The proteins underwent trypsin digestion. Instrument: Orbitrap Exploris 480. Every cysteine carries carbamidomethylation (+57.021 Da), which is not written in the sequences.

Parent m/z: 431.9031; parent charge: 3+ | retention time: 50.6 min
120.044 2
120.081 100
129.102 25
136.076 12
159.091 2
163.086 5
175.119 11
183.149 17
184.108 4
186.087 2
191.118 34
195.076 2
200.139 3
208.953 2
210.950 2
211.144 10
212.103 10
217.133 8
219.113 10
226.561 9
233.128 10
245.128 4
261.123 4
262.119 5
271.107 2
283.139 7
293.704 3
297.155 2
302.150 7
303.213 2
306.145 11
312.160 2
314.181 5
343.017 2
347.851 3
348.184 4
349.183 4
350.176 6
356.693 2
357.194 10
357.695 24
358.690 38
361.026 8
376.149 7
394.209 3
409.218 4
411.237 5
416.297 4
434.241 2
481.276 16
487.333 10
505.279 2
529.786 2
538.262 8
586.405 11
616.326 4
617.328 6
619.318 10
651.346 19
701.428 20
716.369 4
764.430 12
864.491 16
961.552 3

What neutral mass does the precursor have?
1292.687 Da, calculated as (m/z − 1.00728) × 3.

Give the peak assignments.
175.119 [y1]; 303.213 [y2]; 416.297 [y3]; 487.333 [y4]; 586.405 [y5]; 293.704 [y5²⁺]; 701.428 [y6]; 864.491 [y7]; 961.552 [y8]; 481.276 [y8²⁺]; 219.113 [b2]; 200.139 [y3-NH3²⁺]; 529.786 [y9-NH3²⁺]; 191.118 [a2]; 184.108 [int NP-CO]; 212.103 [int NP]; 233.128 [int PY-CO]; 261.123 [int PY]; 262.119 [int FN]; 376.149 [int PYD]; 120.081 [immonium F]; 136.076 [immonium Y]

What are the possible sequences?
  AFNPYDVAIKR (confidence 99%)

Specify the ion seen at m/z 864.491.
Ion y7 is the peak at m/z 864.491: the last 7 residues (YDVAIKR), charge 1+.

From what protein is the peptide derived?
Amidohydrolase, imidazolonepropionase (Ferpe_0662, H9UB97), residues 93 to 103.

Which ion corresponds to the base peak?
The peak at m/z 120.081 is the ion immonium F, which here means the immonium ion of phenylalanine.